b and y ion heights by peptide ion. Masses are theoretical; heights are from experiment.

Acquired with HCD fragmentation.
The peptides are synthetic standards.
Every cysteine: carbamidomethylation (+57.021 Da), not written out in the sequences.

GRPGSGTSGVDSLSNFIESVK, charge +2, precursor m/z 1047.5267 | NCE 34
(147.113 6855) [y_1]
(214.130 4311) [b_2]
(246.181 3291) [y_2]
(333.213 6601) [y_3]
(462.256 5424) [y_4]
(575.340 3127) [y_5]
(613.305 1605) [b_7]
(629.805 1412) [b_14++]
(686.826 3755) [b_15++]
(760.360 9999) [b_16++]
(856.427 1615) [b_10]
(971.454 7909) [b_11]
(1058.486 2951) [b_12]
(1123.599 2124) [y_10]
(1171.570 3554) [b_13]
(1258.602 2044) [b_14]
(1372.645 5444) [b_15]
(1519.714 2428) [b_16]
(1632.798 3000) [b_17]
(1761.840 2418) [b_18]

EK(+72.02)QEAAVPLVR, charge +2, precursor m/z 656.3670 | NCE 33
(175.119 7045) [y_1]
(330.166 2423) [b_2]
(387.271 453) [y_3]
(458.225 1376) [b_3]
(484.324 9999) [y_4]
(583.393 2622) [y_5]
(654.430 5532) [y_6]
(725.467 6703) [y_7]
(854.509 7607) [y_8]
(982.568 8817) [y_9]

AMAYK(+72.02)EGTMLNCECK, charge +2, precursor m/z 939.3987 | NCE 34
(147.113 1462) [y_1]
(203.085 9999) [b_2]
(274.122 8622) [b_3]
(437.185 1433) [b_4]
(710.260 4414) [y_5]

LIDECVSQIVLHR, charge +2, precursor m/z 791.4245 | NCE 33
(175.119 4929) [y_1]
(227.175 2015) [b_2]
(312.178 2876) [y_2]
(342.202 2035) [b_3]
(425.262 3037) [y_3]
(471.245 779) [b_4]
(524.330 2741) [y_4]
(556.306 322) [y_9++]
(620.827 651) [y_10++]
(631.276 465) [b_5]
(637.414 2079) [y_5]
(678.340 1295) [y_11++]
(730.344 482) [b_6]
(765.473 1443) [y_6]
(852.505 9999) [y_7]
(951.573 4721) [y_8]
(1111.604 4797) [y_9]
(1240.647 2510) [y_10]
(1355.674 8520) [y_11]
(1468.758 334) [y_12]

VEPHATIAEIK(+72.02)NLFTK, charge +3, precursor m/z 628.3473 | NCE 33
(147.113 2695) [y_1]
(229.118 2076) [b_2]
(248.160 3864) [y_2]
(395.229 3945) [y_3]
(411.740 1036) [y_6++]
(463.230 950) [b_4]
(468.282 1700) [y_7++]
(508.313 1617) [y_4]
(534.267 1654) [b_5]
(622.356 5810) [y_5]
(635.315 2910) [b_6]
(748.399 2717) [b_7]
(779.435 395) [y_13++]
(819.436 3147) [b_8]
(822.472 9999) [y_6]
(935.556 3874) [y_7]
(948.479 5595) [b_9]
(1061.563 2347) [b_10]
(1064.599 2035) [y_8]
(1135.636 989) [y_9]
(1261.679 375) [b_11]
(1349.767 305) [y_11]
(1420.805 469) [y_12]

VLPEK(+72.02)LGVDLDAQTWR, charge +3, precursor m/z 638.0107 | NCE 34
(175.119 3820) [y_1]
(213.160 2284) [b_2]
(361.198 1517) [y_2]
(462.246 3877) [y_3]
(590.305 3459) [y_4]
(626.345 2849) [b_11++]
(639.371 1177) [b_5]
(661.342 7597) [y_5]
(752.455 1110) [b_6]
(776.369 9999) [y_6]
(809.477 1450) [b_7]
(889.453 2927) [y_7]
(908.545 430) [b_8]
(1004.480 5878) [y_8]
(1023.572 447) [b_9]
(1103.548 657) [y_9]
(1160.569 2912) [y_10]
(1273.654 1171) [y_11]

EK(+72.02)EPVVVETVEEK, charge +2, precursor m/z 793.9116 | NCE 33
(147.113 1149) [y_1]
(276.155 856) [y_2]
(330.166 3974) [b_2]
(405.198 901) [y_3]
(459.209 2715) [b_3]
(504.266 804) [y_4]
(564.811 475) [y_10++]
(605.314 2203) [y_5]
(734.357 2409) [y_6]
(754.398 521) [b_6]
(833.425 3864) [y_7]
(853.467 751) [b_7]
(932.494 5263) [y_8]
(982.509 888) [b_8]
(1031.562 1094) [y_9]
(1128.615 9999) [y_10]
(1257.657 2060) [y_11]

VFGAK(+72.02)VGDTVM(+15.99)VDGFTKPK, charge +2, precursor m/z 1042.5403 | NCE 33
(147.113 371) [y_1]
(244.166 384) [y_2]
(247.144 191) [b_2]
(304.166 9999) [b_3]
(375.203 9179) [b_4]
(575.319 2844) [b_5]
(674.387 219) [b_6]
(1046.552 74) [b_10]
(1292.656 125) [b_12]
(1509.762 1592) [y_14]
(1709.878 230) [y_15]

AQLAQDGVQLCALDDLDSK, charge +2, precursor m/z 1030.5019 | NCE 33
(147.113 1659) [y_1]
(200.103 9999) [b_2]
(234.145 2702) [y_2]
(313.187 6269) [b_3]
(349.172 1535) [y_3]
(384.224 1556) [b_4]
(462.256 1271) [y_4]
(512.283 543) [b_5]
(577.283 2478) [y_5]
(627.310 422) [b_6]
(692.310 2798) [y_6]
(805.394 1571) [y_7]
(876.431 2125) [y_8]
(911.458 561) [b_9]
(1036.462 4172) [y_9]
(1149.546 2925) [y_10]
(1277.604 2494) [y_11]
(1376.673 937) [y_12]
(1433.694 1742) [y_13]
(1548.721 1827) [y_14]

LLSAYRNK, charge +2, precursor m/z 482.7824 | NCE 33
(147.113 1750) [y_1]
(227.175 2856) [b_2]
(261.156 1520) [y_2]
(314.207 1678) [b_3]
(651.357 1159) [y_5]
(738.389 9999) [y_6]
(851.473 1380) [y_7]